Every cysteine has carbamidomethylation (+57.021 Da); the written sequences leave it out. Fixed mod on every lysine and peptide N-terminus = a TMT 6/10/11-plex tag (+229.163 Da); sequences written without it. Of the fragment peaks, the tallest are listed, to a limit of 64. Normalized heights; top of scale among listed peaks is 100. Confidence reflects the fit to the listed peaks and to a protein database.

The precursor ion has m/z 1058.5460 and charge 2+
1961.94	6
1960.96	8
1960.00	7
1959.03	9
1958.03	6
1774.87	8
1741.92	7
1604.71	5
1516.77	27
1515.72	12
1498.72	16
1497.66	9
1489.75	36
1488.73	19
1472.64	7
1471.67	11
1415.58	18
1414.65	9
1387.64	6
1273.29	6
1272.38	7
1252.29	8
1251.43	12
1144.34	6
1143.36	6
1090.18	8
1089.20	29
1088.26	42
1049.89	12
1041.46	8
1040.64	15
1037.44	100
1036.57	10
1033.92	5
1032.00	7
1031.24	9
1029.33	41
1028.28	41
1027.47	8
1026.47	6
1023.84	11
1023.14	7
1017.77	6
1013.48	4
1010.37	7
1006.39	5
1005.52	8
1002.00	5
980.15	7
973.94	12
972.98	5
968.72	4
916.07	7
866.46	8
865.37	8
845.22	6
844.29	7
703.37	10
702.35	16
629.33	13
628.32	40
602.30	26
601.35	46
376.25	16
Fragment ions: 376.25: y1 +K, 601.35: y3 +PQ, 702.35: y4 +T, 865.37: y5 +Y, 1028.28: y6 +Y, 1143.36: y7 +D, 1488.73: y10 +SEE, 628.32: b4, 844.29: b6 +SE, 1088.26: b8 +ED, 1251.43: b9 +Y, 1414.65: b10 +Y, 1515.72: b11 +T, 1010.37: y6-H2O, 1471.67: y10-NH3, 1497.66: b11-H2O, 629.33: b4 M+1, 1089.20: b8 M+1, 1252.29: b9 M+1, 1472.64: y10-NH3 M+1
Matches:
- LGLDSEEDYYTPQK (very strong)
Formula: C89[13C]8H148N18[15N]2O32 | Calculated monoisotopic mass: 2115.0778 Da | Matched intensity: 40% | Bond coverage: 8 of 13 | Protein match: Serine/threonine-protein kinase Nek9 (NEK9, Q8TD19) | Protein positions: 512-525 | Organism: Homo sapiens | Observed mass: 2115.077 Da | Residues the ladder does not order: L1-D4, S5-E6, P12-Q13

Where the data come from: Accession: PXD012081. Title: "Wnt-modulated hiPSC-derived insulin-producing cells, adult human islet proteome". The sample derives from Homo sapiens. The sample: run type: fraction series; material: hiPSC-derived pancreatic endocrine cells and adult pancreatic islets (mixed in TMT pool); extract: basic pH reversed-phase peptide fraction. The peptides result from digestion with trypsin. Data were collected with CID fragmentation on Orbitrap Fusion. Fragment masses are of low resolution, good to about 0.5 m/z.